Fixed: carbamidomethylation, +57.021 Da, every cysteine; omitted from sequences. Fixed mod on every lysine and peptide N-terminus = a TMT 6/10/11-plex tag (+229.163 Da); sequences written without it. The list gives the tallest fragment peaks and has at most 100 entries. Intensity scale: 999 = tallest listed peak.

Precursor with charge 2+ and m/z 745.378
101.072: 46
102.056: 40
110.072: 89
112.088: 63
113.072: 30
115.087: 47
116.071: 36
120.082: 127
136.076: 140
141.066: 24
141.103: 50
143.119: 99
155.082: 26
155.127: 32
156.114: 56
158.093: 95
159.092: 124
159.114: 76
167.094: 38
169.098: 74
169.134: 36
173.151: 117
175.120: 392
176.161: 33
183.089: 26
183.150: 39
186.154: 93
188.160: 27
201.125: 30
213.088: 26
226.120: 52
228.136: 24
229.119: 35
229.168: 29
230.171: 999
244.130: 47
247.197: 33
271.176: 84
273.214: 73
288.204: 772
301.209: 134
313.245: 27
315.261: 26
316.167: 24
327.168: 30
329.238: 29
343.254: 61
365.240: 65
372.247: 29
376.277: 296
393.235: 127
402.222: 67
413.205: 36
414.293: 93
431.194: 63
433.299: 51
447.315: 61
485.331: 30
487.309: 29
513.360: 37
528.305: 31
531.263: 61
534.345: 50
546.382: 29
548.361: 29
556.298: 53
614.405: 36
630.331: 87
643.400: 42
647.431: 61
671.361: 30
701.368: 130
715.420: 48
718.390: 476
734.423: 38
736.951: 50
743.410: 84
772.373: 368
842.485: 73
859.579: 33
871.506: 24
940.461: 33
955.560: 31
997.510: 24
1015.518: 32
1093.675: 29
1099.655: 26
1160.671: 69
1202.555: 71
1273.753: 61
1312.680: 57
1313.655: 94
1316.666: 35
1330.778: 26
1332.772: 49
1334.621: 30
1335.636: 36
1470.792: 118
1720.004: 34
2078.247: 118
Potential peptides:
1. YYTDPAFDLR [confident]
Mods: only the fixed ones
Theoretical neutral mass: 1488.7452 Da
Explained intensity: 49%
Stretches of unproven order: T3-D4, P5-A6, F7-D8
Ions assigned: 175.120 -> y1+ | 288.204 -> y2+ | 718.390 -> y6+ | 393.235 -> b1+ | 556.298 -> b2+ | 772.373 -> b4+ | 940.461 -> b6+ | 1202.555 -> b8+ | 158.093 -> y1-NH3+ | 271.176 -> y2-NH3+ | 701.368 -> y6-NH3+ | 365.240 -> a1+ | 528.305 -> a2+ | 316.167 -> internal PAF | 431.194 -> internal DPAF | 112.088 -> immonium R-NH3 | 120.082 -> immonium F | 136.076 -> immonium Y | 230.171 -> whole tag

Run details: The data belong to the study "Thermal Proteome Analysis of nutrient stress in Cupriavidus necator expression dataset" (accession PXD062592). Biological source: Cupriavidus necator H16. The protein sample was treated with trypsin for digestion. Which instrument? Q Exactive. Note that fragments of known charge are reported as if singly charged.